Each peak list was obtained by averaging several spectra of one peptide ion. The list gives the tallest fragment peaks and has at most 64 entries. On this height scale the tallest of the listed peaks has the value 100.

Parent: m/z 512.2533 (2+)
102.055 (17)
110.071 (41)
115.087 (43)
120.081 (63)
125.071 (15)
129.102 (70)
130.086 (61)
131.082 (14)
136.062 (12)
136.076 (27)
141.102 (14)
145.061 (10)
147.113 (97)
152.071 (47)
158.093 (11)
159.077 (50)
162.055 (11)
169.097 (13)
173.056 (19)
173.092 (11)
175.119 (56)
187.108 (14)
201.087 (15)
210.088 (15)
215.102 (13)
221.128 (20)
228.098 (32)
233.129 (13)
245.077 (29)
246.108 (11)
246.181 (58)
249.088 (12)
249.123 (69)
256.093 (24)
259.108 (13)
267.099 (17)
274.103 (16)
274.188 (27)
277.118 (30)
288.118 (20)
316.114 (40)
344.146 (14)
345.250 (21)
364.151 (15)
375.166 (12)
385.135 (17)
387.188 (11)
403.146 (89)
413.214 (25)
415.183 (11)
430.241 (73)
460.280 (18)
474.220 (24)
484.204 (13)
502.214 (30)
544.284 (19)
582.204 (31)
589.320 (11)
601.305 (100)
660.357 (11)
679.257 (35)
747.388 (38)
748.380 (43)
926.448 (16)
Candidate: PY(+15.99)SAEDVVK
Probability: 99%
Could also be: -
Modified residues: oxidation on Y2
Formula: C45H70N10O17
Calculated mass: 1022.4920 Da
Backbone bonds with an ion: 8 of 8
Organism: Escherichia coli
Residues whose order the peaks leave open: none
Ions assigned:
- imm E, 102.055
- y1-H2O, 129.102
- y1-NH3, 130.086
- imm Y, 136.076
- y1, 147.113
- y2, 246.181
- a2, 249.123
- b2-H2O, 259.108
- b2, 277.118
- internal-SAE, 288.118
- internal-AED, 316.114
- internal-EDV, 344.146
- y3, 345.250
- b3, 364.151
- internal-SAED, 403.146
- internal-AEDV, 415.183
- y4, 460.280
- y5, 589.320
- y6, 660.357
- b6, 679.257
- y7, 747.388
- y8, 926.448

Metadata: In terms of species, the sample is from Escherichia coli. For these spectra the fragmentation method was HCD.